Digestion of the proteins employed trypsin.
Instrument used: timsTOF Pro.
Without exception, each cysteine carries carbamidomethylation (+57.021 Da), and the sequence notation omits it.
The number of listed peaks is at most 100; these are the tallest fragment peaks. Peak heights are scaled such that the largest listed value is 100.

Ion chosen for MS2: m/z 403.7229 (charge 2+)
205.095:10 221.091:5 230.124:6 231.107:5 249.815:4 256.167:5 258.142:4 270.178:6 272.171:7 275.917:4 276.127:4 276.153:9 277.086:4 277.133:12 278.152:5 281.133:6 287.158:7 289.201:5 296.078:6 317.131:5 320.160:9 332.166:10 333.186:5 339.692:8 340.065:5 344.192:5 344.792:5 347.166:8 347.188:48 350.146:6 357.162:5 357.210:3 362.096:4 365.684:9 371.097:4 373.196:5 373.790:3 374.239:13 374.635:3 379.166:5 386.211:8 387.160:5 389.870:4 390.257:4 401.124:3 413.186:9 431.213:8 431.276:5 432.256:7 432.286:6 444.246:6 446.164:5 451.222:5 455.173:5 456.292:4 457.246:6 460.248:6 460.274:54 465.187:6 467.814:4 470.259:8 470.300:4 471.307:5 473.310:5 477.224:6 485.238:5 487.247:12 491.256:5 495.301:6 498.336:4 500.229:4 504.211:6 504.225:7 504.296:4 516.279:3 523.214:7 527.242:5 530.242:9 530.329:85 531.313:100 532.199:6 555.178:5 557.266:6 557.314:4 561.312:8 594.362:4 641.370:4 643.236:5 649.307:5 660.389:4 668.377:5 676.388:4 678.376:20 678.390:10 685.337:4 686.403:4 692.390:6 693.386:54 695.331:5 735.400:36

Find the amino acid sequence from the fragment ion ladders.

Given a precursor m/z of 403.7229 and a charge of 2+, the neutral mass equals 805.431 Da.

The y ladder begins at 19.018 (water plus a proton) and is read from the C-terminus:
y2 276.153: +257.135 = a gap that could be A + W, or E + K, or R + T
y3 347.188: +71.035 = A
y4 460.274: +113.086 = L/I
y5 531.313: +71.039 = A
y6 678.376: +147.063 = F
y7 735.400: +57.024 = G
Final y -> MH+: 71.04 = A

b series, read from the N-terminus, beginning at a proton (1.007):
b ion 276.127: +275.120 = a gap that could be F + Q, or K + M(+15.99)
b ion 347.166: +71.039 = A
b ion 460.248: +113.082 = L/I
The gap from the last b ion to the whole peptide (MH+, less water) is 328.18, which corresponds to an unassigned stretch

Combined: AGFALA{257.135}. These steps give only the mass of each gap. Mass does not tell L from I, so L stands for either.

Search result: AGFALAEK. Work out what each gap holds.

257.135 Da is EK, whose residues add up to 257.138.
Whole peptide: calculated 805.433 Da, measured 805.431.

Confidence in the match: confident, 99%
What each peak is: 276.153: y2 +EK, 347.188: y3 +A, 460.274: y4 +L, 531.313: y5 +A, 678.376: y6 +F, 339.692: y6^2+, 735.400: y7 +G, 276.127: b3 +AGF, 347.166: b4 +A, 460.248: b5 +L, 258.142: y2-18, 432.256: a5